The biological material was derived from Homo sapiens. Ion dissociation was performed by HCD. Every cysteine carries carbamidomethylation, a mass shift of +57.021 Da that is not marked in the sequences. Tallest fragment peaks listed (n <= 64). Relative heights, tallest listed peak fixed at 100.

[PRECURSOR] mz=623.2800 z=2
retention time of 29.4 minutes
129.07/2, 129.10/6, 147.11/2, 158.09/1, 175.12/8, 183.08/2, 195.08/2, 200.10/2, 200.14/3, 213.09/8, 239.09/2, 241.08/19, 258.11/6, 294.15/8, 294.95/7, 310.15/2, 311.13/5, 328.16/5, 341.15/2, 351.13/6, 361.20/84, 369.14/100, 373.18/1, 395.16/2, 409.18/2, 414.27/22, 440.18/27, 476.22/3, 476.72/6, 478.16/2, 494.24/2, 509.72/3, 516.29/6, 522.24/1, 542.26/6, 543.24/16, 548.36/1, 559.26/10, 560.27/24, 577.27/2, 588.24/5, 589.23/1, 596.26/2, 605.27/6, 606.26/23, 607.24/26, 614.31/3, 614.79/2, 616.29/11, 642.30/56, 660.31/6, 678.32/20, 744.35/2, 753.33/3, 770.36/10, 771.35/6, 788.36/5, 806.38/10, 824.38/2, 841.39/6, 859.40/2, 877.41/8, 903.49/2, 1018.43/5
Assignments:
mz,ion
175.12,y1 +R
361.20,y2 +W
476.22,y3 +D
577.27,y4 +T
678.32,y5 +T
806.38,y6 +Q
877.41,y7 +A
241.08,b2 +(pyro)-QE
369.14,b3 +Q
440.18,b4 +A
158.09,y1-NH3
559.26,y4-H2O
660.31,y5-H2O
788.36,y6-H2O
859.40,y7-H2O
494.24,y8-H2O^2
351.13,b3-H2O
213.09,a2
341.15,a3
200.10,internal QA
258.11,internal EQ
328.16,internal QAQ
Putative IDs: {"(pyro)-QEQAQTTDWR": "99%"}
Monoisotopic mass: 1244.5422 Da; Error: +2.6 ppm; Backbone bonds with an ion: 8 of 9; Observed mass: 1244.545 Da